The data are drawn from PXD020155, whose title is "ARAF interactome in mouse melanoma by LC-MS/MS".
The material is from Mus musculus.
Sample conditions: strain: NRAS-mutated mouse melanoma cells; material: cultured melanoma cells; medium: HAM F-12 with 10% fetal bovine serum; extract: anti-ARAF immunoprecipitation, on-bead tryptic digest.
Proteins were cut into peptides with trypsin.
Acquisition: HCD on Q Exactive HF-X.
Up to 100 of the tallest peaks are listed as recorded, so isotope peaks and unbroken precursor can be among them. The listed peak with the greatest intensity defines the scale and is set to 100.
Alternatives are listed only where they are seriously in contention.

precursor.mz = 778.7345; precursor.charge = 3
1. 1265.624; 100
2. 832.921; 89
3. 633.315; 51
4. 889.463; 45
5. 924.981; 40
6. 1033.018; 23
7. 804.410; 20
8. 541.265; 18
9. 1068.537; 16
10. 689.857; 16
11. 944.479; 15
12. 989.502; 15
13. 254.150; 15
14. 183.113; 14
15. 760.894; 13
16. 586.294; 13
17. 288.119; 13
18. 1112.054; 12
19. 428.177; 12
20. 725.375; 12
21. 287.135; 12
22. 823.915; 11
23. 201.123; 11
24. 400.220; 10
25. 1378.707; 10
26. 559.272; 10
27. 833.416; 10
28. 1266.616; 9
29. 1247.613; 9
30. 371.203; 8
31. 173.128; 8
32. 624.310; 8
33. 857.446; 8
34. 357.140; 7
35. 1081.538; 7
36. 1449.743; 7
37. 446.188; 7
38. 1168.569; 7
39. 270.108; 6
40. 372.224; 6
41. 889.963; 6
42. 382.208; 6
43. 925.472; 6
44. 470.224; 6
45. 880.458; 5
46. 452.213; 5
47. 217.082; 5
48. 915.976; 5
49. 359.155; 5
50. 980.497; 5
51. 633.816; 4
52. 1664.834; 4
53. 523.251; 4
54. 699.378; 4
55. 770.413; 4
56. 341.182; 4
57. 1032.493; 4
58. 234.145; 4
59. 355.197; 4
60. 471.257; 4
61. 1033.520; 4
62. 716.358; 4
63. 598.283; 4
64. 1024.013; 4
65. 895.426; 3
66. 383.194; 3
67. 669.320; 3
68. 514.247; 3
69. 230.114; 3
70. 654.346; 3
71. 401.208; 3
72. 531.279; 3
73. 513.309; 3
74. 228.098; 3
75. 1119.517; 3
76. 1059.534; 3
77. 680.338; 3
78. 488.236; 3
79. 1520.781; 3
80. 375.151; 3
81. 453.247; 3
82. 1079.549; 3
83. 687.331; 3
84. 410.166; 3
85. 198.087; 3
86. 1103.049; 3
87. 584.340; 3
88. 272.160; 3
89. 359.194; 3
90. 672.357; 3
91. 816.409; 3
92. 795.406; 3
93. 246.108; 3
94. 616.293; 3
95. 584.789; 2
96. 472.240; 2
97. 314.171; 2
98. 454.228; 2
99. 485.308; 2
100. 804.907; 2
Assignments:
* 559.272 = y4+
* 1265.624 = y10+
* 633.315 = y10++
* 1378.707 = y11+ +L
* 689.857 = y11++
* 1449.743 = y12+ +A
* 725.375 = y12++
* 1520.781 = y13+ +A
* 760.894 = y13++
* 889.463 = y15++ +EK
* 541.265 = y4-H2O+
* 1247.613 = y10-H2O+
* 624.310 = y10-H2O++
* 880.458 = y15-H2O++
* 669.320 = b6-NH3+
* 633.816 = y10++ isotope
* 889.963 = y15++ isotope
Rank 1: DQILSEKAALVQRDSVM(+15.99)HQK with a sodium ion in place of a proton (+21.982 Da) (unlocalised) (40%)
Precursor neutral mass: 2333.182 Da